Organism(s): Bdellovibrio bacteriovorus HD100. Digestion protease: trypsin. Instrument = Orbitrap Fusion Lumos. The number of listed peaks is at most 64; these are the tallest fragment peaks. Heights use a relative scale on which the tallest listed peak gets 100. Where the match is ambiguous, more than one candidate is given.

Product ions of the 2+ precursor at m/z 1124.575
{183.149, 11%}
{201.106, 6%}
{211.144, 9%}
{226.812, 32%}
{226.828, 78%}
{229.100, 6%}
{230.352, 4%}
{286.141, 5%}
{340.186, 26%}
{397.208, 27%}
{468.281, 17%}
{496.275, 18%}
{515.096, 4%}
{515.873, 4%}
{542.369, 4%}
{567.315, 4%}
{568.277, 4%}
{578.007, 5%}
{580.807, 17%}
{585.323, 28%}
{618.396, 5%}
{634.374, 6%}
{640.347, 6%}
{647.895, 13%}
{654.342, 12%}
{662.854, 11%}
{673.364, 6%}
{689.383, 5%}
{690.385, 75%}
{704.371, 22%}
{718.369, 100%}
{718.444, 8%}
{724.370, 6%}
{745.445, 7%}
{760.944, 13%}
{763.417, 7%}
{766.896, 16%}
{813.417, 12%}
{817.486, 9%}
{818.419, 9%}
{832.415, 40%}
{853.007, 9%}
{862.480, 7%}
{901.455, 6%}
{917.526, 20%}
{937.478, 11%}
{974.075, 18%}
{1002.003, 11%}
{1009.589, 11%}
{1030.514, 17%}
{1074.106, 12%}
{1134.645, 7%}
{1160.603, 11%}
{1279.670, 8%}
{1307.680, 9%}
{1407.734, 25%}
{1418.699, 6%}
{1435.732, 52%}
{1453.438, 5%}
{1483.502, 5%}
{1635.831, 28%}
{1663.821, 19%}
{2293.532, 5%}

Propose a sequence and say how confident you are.
- [+304.2071]-RNDPMLEFQPMPLEGVA (prob. 99%)

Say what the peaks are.
718.369  b(9)++
690.385  b(3)
1435.732  b(9)
832.415  b(11)++
585.323  y(6)
1635.831  a(11)
397.208  int PLEG
340.186  int PLE
1407.734  a(9)
1663.821  b(11)
496.275  int PLEGV
1030.514  b(15)++
766.896  b(10)++
654.342  b(8)++
813.417  y(8)
1160.603  b(7)
937.478  b(13)++
1002.003  b(14)++
183.149  int PL-CO
1307.680  b(8)
211.144  int PL
1279.670  a(8)
229.100  int PM
201.106  int PM-CO
1418.699  b(9)-NH3
901.455  b(5)-NH3
673.364  b(3)-NH3
286.141  int EGV
568.277  int PMPLE
567.315  y(6)-H2O